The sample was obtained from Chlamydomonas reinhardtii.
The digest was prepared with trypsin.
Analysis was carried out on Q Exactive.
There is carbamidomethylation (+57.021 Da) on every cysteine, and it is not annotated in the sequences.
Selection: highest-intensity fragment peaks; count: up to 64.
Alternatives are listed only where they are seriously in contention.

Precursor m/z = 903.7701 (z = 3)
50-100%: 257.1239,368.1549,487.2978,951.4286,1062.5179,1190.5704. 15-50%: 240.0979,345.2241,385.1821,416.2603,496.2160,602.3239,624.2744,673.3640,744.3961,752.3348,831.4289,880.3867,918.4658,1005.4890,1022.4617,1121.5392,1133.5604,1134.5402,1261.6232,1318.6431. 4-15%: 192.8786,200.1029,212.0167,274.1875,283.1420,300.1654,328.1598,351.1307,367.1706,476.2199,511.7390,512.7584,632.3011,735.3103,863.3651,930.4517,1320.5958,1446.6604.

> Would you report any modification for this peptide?
Yes, the peptide is modified: cyclisation to pyroglutamate on the N-terminus.

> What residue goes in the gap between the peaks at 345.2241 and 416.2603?
The gap amounts to 71.0362; the matching residue is alanine (A) at residue mass 71.0371.

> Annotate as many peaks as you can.
- int QA, 200.10
- b2, 240.10
- int QQ, 257.12
- y2, 274.19
- int QQA, 328.16
- y3, 345.22
- b3-NH3, 351.13
- b3, 368.15
- int QQQ, 385.18
- y4, 416.26
- y5, 487.30
- b4, 496.22
- y6, 602.32
- b5, 624.27
- y7, 673.36
- b6-NH3, 735.31
- y8, 744.40
- b6, 752.33
- y9, 831.43
- b7-NH3, 863.37
- b7, 880.39
- y10, 918.47
- b8, 951.43
- y11, 1005.49
- b9, 1022.46
- y12, 1062.52
- b10, 1121.54
- y13, 1133.56
- y14, 1190.57
- y15, 1261.62
- y16, 1318.64

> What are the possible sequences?
[-17.0265]-QQQQQQQAAVAAGAGAGAGSSSAADAAAVR - 99%

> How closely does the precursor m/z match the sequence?
Error +0.8 ppm vs. calculated m/z 903.7694.

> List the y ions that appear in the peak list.
y2, y3, y4, y5, y6, y7, y8, y9, y10, y11, y12, y13, y14, y15 and y16.

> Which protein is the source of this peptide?
Uncharacterized protein (CHLRE_14g615450v5, A0A2K3CXJ4), residues 365 to 394.

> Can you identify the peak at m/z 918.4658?
m/z 918.4658 is labelled y10, which refers to the last 10 residues (SSAADAAAVR), charge 1+.